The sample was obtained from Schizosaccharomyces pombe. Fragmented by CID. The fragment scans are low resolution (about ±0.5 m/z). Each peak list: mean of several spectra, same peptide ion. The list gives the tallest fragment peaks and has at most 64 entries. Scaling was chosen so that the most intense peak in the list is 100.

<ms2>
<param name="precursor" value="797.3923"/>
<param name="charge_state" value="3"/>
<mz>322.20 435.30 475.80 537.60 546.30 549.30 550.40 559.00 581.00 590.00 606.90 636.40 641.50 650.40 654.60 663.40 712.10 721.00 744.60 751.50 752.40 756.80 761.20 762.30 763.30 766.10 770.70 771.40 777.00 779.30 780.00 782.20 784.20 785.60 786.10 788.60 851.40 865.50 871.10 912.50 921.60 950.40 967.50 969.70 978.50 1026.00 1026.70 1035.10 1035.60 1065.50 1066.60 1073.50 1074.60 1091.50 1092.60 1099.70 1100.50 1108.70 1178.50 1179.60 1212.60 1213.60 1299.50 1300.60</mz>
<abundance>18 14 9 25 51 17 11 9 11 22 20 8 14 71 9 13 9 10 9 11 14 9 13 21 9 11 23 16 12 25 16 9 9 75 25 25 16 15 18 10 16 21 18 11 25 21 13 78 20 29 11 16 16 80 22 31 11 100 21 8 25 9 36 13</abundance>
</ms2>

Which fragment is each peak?
322.20 (y2 +FR), 435.30 (y3 +L), 549.30 (y4 +N), 751.50 (y6 +TT), 865.50 (y7 +N), 1091.50 (y9 +PE), 546.30 (y9²⁺), 1178.50 (y10 +S), 590.00 (y10²⁺), 663.40 (y11²⁺ +F), 721.00 (y12²⁺ +D), 770.70 (y13²⁺ +V), 752.40 (b7), 851.40 (b8 +V), 950.40 (b9 +V), 475.80 (b9²⁺), 1065.50 (b10 +D), 1212.60 (b11 +F), 606.90 (b11²⁺), 1299.50 (b12 +S), 871.10 (b16²⁺), 921.60 (b17²⁺ +T), 978.50 (b18²⁺ +N), 1035.10 (b19²⁺ +L), 1108.70 (b20²⁺ +F), 1073.50 (y9-H2O), 641.50 (b12-H2O²⁺), 1099.70 (b20-H2O²⁺), 650.40 (y5 or b12²⁺), 1066.60 (b10+i), 1092.60 (y9+i), 1179.60 (y10+i), 1213.60 (b11+i), 1300.60 (b12+i)

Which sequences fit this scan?
1) HLDAISDVVDFSPENTTNLFR (prob. 0.99)

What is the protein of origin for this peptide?
T-complex protein 1 subunit epsilon (cct5, Q9UTM4), residues 149 to 169.

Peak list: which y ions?
y2, y3, y4, y6, y7, y9, y10, y11, y12 and y13.

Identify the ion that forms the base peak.
mz=1108.70; ion=b20²⁺; description=the first 20 residues (HLDAISDVVDFSPENTTNLF), charge 2+